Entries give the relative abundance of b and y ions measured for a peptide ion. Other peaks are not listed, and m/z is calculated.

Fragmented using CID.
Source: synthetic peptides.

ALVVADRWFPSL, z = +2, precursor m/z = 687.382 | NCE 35
[219.1339] 1 (y2) / [284.1969] 1 (b3) / [316.1867] 45 (y3) / [463.2551] 9 (y4) / [529.7927] 2 (b9^2+) / [578.3191] 7 (b10^2+) / [595.3218] 2 (y10^2+) / [621.8351] 5 (b11^2+) /
[649.3344] 1 (y5) / [725.4304] 3 (b7) / [911.5098] 14 (b8) / [920.4625] 3 (y7) / [991.4996] 4 (y8) / [1058.5781] 100 (b9) / [1090.5680] 3 (y9)

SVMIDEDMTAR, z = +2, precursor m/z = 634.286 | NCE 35
[187.1077] 3 (b2) / [246.1561] 5 (y2) / [318.1482] 22 (b3) / [347.2037] 9 (y3) / [431.2323] 15 (b4) / [478.2442] 6 (y4) / [541.2363] 100 (y9^2+) / [546.2592] 7 (b5) /
[590.7704] 2 (y10^2+) / [593.2712] 13 (y5) / [675.3018] 4 (b6) / [722.3138] 16 (y6) / [790.3287] 4 (b7) / [837.3407] 88 (y7) / [921.3692] 6 (b8) / [950.4247] 45 (y8) /
[1022.4169] 4 (b9) / [1081.4652] 42 (y9) / [1093.4540] 2 (b10)

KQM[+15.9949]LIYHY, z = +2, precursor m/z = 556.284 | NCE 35
[182.0812] 3 (y1) / [257.1608] 4 (b2) / [259.1438] 2 (b4^2+) / [298.1474] 2 (y4^2+) / [319.1401] 24 (y2) / [397.2175] 2 (b6^2+) / [404.1962] 2 (b3) / [428.2071] 2 (y6^2+) /
[465.7469] 100 (b7^2+) / [482.2034] 37 (y3) / [492.2364] 11 (y7^2+) / [517.2803] 5 (b4) / [595.2875] 8 (y4) / [630.3643] 18 (b5) / [708.3715] 7 (y5) / [793.4277] 53 (b6) /
[855.4069] 16 (y6) / [930.4866] 5 (b7) / [983.4655] 20 (y7)

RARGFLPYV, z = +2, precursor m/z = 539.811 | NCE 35
[281.1496] 29 (y2) / [294.6719] 11 (b5^2+) / [351.2139] 39 (b6^2+) / [378.2024] 100 (y3) / [384.2466] 14 (b3) / [399.7403] 43 (b7^2+) / [441.2681] 4 (b4) / [481.2720] 89 (b8^2+) /
[588.3365] 11 (b5) / [701.4205] 25 (b6) / [922.5145] 11 (y8)

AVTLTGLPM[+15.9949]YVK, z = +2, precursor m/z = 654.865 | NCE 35
[246.1812] 3 (y2) / [272.1605] 6 (b3) / [385.2445] 9 (b4) / [409.2445] 10 (y3) / [462.7466] 1 (y8^2+) / [486.2922] 35 (b5) / [519.2886] 4 (y9^2+) / [543.3137] 12 (b6) /
[556.2800] 3 (y4) / [569.8124] 41 (y10^2+) / [766.4167] 26 (y6) / [823.4382] 100 (y7) / [900.4859] 3 (b9) / [924.4859] 59 (y8) / [1037.5699] 12 (y9) / [1063.5492] 6 (b10) /
[1138.6177] 7 (y10) / [1162.6177] 17 (b11)